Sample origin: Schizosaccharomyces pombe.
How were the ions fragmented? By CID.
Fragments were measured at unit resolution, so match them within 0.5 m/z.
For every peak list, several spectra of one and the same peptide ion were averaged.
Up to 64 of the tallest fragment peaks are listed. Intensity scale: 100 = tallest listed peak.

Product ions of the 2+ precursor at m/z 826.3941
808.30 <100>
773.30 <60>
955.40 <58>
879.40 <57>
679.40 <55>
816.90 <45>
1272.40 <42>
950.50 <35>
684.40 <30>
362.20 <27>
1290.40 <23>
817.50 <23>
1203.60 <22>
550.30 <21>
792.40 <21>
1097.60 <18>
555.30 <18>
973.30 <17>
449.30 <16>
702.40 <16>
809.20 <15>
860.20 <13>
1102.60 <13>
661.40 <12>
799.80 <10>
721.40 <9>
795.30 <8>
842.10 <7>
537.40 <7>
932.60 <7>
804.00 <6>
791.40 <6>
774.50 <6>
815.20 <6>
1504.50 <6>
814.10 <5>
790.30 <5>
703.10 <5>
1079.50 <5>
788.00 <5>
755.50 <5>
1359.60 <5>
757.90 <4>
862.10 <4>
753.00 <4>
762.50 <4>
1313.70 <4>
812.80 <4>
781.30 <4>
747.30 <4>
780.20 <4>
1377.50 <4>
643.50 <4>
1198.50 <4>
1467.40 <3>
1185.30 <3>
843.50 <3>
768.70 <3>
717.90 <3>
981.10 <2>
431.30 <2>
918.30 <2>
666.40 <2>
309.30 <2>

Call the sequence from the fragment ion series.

Since the precursor at m/z 826.3941 has charge 2+, its neutral mass is 1650.774 Da.

y ions, from the C-terminus, starting at water plus a proton (19.018):
y 362.20: +343.18 = a stretch of undetermined residues
y 449.30: +87.10 = S
y 550.30: +101.00 = T
y 679.40: +129.10 = E
y 792.40: +113.00 = L/I
y 879.40: +87.00 = S
y 950.50: +71.10 = A
y 1097.60: +147.10 = F
y 1198.50: +100.90 = T
y 1313.70: +115.20 = D
From the last y ion up to MH+: 338.08 = a stretch of undetermined residues

b-ion series, N-terminus onward, starting at 1.007 (a proton):
b 555.30: +554.29 = a stretch of undetermined residues
b 702.40: +147.10 = F
b 773.30: +70.90 = A
b 860.20: +86.90 = S
b 973.30: +113.10 = L/I
b 1102.60: +129.30 = E
b 1203.60: +101.00 = T
b 1290.40: +86.80 = S
b 1377.50: +87.10 = S
Gap from the last b ion to MH+ - H2O: 256.27 = possibly K/Q + K/Q

From these steps alone: <gap 338.08>DTFASLETSS<gap 256.27>. Mass does not tell L from I, so L stands for either.

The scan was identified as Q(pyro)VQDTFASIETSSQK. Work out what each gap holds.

The gap of 338.08 is Q(pyro)VQ, calculated 338.159.
The gap of 256.27 is QK, calculated 256.154.
The whole peptide comes to 1650.774 Da, against 1650.774 measured.

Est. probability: 0.99
Fragment ions: 773.30 = b(7) | 955.40 = b(9)-H2O | 879.40 = y(8) | 679.40 = y(6) | 816.90 = precursor-H2O^2 | 950.50 = y(9) | 684.40 = b(6)-H2O | 362.20 = y(3) | 1290.40 = b(12) | 1203.60 = b(11) | 550.30 = y(5) | 792.40 = y(7) | 1097.60 = y(10) | 555.30 = b(5) | 973.30 = b(9) | 449.30 = y(4) | 702.40 = b(6) | 860.20 = b(8) | 1102.60 = b(10) | 661.40 = y(6)-H2O | 721.40 = y(13)^2 | 537.40 = b(5)-H2O | 932.60 = y(9)-H2O | 1079.50 = y(10)-H2O | 755.50 = b(7)-H2O | 1359.60 = b(13)-H2O | 1313.70 = y(12) | 1377.50 = b(13) | 1198.50 = y(11) | 843.50 = b(8)-NH3